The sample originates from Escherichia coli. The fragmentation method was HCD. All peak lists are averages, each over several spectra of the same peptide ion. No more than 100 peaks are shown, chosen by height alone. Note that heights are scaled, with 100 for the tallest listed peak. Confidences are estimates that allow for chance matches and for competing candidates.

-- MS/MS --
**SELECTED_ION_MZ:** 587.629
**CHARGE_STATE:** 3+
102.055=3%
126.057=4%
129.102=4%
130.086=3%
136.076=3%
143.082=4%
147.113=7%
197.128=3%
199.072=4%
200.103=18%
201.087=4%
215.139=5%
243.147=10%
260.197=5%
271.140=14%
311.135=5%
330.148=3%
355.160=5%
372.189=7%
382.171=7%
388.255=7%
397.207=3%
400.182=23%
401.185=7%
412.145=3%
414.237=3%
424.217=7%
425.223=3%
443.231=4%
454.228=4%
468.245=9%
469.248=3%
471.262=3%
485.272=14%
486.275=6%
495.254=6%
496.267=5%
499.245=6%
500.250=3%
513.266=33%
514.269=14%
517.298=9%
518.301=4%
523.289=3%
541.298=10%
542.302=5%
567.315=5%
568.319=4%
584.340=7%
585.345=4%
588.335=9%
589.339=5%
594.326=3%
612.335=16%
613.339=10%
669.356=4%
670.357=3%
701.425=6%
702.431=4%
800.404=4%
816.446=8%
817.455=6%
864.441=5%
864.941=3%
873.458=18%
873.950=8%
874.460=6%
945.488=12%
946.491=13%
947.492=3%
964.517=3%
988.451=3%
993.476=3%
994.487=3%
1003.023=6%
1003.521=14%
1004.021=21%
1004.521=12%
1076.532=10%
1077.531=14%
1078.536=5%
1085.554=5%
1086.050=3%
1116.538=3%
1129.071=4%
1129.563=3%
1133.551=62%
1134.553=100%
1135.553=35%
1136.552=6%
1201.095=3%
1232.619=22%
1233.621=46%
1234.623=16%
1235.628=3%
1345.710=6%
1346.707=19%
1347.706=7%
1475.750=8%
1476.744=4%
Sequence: AAGAELVGM(+15.99)EDLAEQIK
Chance of being right: 99%
Modifications: oxidation on M9
Chemical formula: C74H125N19O28S
Matched intensity: 33%
Cleavages seen: 14 of 16
Stretches of unproven order: L12-A13
Fragment ions:
  147.113 y1
  260.197 y2
  388.255 y3
  517.298 y4
  701.425 y6
  816.446 y7
  945.488 y8
  143.082 b2
  200.103 b3
  271.140 b4
  400.182 b5
  513.266 b6
  612.335 b7
  669.356 b8
  129.102 y1-H2O
  130.086 y1-NH3
  1085.554 y10-CH4SO
  382.171 b5-H2O
  495.254 b6-H2O
  594.326 b7-H2O
  243.147 a4
  372.189 a5
  485.272 a6
  584.340 a7
  102.055 imm E
  401.185 b5 iso1
  486.275 a6 iso1
  514.269 b6 iso1
  518.301 y4 iso1
  585.345 a7 iso1
  613.339 b7 iso1
  670.357 b8 iso1
  702.431 y6 iso1
  817.455 y7 iso1
  946.491 y8 iso1
  947.492 y8 iso2